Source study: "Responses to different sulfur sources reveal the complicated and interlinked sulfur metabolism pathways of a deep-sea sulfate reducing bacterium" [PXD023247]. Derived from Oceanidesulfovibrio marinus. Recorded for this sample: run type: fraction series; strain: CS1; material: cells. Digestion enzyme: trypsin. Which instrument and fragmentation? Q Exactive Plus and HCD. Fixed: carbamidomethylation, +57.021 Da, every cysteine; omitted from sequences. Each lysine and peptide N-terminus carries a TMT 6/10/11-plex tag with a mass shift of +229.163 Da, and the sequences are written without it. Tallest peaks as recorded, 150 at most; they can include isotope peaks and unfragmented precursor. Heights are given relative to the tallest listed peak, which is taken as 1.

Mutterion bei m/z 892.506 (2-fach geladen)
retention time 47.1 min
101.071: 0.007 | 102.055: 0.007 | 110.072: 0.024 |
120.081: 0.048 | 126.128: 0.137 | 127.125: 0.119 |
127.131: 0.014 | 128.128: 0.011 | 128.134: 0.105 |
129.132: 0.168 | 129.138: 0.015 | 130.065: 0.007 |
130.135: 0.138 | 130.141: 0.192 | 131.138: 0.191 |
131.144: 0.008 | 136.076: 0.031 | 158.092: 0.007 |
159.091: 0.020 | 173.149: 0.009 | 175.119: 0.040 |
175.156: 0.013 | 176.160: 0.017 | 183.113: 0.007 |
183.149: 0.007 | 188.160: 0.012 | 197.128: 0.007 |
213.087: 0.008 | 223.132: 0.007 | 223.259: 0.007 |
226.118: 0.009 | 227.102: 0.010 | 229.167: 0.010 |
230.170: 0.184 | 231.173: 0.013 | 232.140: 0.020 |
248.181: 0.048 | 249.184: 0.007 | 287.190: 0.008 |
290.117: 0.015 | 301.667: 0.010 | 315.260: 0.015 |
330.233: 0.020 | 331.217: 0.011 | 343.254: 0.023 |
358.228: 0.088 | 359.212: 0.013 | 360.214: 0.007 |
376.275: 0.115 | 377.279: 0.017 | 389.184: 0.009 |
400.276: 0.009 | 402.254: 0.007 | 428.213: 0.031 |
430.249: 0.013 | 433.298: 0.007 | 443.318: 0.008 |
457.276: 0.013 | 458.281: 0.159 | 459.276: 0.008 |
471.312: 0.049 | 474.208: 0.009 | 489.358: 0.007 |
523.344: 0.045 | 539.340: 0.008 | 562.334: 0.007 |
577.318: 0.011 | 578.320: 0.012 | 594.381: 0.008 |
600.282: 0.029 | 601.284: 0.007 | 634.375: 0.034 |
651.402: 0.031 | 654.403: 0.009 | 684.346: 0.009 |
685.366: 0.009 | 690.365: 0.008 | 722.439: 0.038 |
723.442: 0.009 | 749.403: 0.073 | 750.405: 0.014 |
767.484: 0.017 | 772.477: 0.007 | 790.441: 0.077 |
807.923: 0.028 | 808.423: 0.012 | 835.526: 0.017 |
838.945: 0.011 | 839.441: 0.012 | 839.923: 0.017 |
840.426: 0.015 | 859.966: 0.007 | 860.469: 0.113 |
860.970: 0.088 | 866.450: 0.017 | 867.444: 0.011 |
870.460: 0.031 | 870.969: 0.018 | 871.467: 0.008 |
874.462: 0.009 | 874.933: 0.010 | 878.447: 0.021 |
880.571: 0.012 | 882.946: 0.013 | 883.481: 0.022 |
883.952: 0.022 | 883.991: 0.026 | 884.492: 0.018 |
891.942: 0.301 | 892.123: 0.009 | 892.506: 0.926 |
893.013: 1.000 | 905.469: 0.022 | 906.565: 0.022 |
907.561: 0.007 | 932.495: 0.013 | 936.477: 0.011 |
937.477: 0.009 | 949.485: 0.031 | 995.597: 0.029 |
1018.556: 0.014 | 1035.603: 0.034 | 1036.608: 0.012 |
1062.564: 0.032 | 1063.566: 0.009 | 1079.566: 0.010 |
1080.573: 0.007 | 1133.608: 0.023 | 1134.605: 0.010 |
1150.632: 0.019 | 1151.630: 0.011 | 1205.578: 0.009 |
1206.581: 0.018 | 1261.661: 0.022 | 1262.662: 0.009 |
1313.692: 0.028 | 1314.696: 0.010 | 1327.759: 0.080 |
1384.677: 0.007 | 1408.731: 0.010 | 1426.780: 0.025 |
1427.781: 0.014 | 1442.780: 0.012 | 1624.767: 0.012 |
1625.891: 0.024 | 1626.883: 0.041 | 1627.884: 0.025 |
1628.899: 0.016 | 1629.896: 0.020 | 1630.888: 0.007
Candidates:
  QLYDEALAQFK: 99%
Modified residues: only the fixed ones | Calculated mass: 1782.9922 Da | Intensity explained: 67% | Backbone bonds with an ion: 10 of 10 | From protein: Tol-pal system protein YbgF (ygbF, A0A6P1ZIG2) | Residues: 152-162 | Precursor neutral mass: 1782.997 Da
Peak identities: [(101.071, "Q immonium"), (102.055, "E immonium"), (120.081, "F immonium"), (126.128, "tag reporter"), (127.125, "tag reporter"), (127.131, "tag reporter"), (128.128, "tag reporter"), (128.134, "tag reporter"), (129.132, "tag reporter"), (129.138, "tag reporter"), (130.135, "tag reporter"), (130.141, "tag reporter"), (131.138, "tag reporter"), (131.144, "tag reporter"), (136.076, "Y immonium"), (230.170, "tag ion"), (231.173, "tag ion iso1"), (330.233, "a1"), (358.228, "b1"), (376.275, "y1"), (377.279, "y1 iso1"), (443.318, "a2"), (471.312, "b2"), (523.344, "y2"), (634.375, "b3"), (651.402, "y3"), (722.439, "y4"), (723.442, "y4 iso1"), (749.403, "b4"), (750.405, "b4 iso1"), (835.526, "y5"), (878.447, "b5"), (883.991, "p-17^2"), (884.492, "p-17^2 iso1"), (892.506, "p^2"), (893.013, "p^2 iso1"), (906.565, "y6"), (907.561, "y6 iso1"), (949.485, "b6"), (1035.603, "y7"), (1036.608, "y7 iso1"), (1062.564, "b7"), (1063.566, "b7 iso1"), (1133.608, "b8"), (1134.605, "b8 iso1"), (1150.632, "y8"), (1151.630, "y8 iso1"), (1261.661, "b9"), (1262.662, "b9 iso1"), (1313.692, "y9"), (1314.696, "y9 iso1"), (1408.731, "b10"), (1426.780, "y10"), (1427.781, "y10 iso1")]